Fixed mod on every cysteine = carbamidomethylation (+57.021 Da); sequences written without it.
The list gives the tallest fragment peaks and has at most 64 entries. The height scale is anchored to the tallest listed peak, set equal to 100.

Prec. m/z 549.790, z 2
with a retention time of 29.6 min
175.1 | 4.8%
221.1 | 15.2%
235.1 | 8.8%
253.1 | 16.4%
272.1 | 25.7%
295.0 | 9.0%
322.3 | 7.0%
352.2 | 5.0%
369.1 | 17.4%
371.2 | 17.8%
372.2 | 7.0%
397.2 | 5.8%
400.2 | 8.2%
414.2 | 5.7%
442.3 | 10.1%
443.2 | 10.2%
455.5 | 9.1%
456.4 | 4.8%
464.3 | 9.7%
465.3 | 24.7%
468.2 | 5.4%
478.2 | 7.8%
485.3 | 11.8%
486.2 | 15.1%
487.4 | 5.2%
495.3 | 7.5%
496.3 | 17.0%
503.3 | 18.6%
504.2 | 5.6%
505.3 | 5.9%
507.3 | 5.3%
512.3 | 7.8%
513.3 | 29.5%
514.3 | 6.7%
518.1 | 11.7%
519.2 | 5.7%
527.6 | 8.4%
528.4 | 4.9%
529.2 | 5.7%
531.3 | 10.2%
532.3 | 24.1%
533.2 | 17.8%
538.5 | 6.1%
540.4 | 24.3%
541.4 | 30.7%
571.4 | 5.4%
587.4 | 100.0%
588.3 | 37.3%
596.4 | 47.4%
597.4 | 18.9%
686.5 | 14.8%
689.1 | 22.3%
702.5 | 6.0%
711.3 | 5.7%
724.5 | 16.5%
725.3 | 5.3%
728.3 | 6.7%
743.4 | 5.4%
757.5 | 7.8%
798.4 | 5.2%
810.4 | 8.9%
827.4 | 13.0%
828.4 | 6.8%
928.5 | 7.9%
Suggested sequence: AVANM[Oxidation]PGAVPR (99%)
Calculated monoisotopic mass: 1097.5652 Da
Share of listed intensity explained: 27%
Neutral mass: 1097.565 Da
Order not shown by the fragments: A1-V2, A3-N4, P6-G7
Fragment assignments:
| m/z | ion |
|---|---|
| 596.4 | y6+ |
| 272.1 | y2+ |
| 597.4 | y6+ 13C |
| 503.3 | b5+ |
| 371.2 | y3+ |
| 486.2 | b5-NH3+ |
| 827.4 | b9+ |
| 485.3 | b5-H2O+ |
| 442.3 | y4+ |
| 810.4 | b9-NH3+ |
| 928.5 | y9+ |
| 828.4 | b9+ 13C |
| 728.3 | b8+ |
| 711.3 | b8-NH3+ |
| 504.2 | b5+ 13C |
| 743.4 | y7+ |
| 487.4 | b5-NH3+ 13C |
| 175.1 | y1+ |

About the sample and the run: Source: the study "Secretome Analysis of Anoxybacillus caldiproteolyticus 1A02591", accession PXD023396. The sample comes from Thermaerobacillus caldiproteolyticus. The sample: strain: 1A02591; material: culture supernatant (secretome); medium: casein medium (0.3% casein, 0.2% yeast extract, artificial seawater, pH 7.5); time: 12 h growth at 55°C; extract: TCA/acetone precipitated proteins, trypsin digest; genome: JAEILW000000000. Proteolysis: trypsin. Note that the data were acquired on LTQ Orbitrap Elite with CID fragmentation. Expect fragment mass errors of up to 0.5 m/z.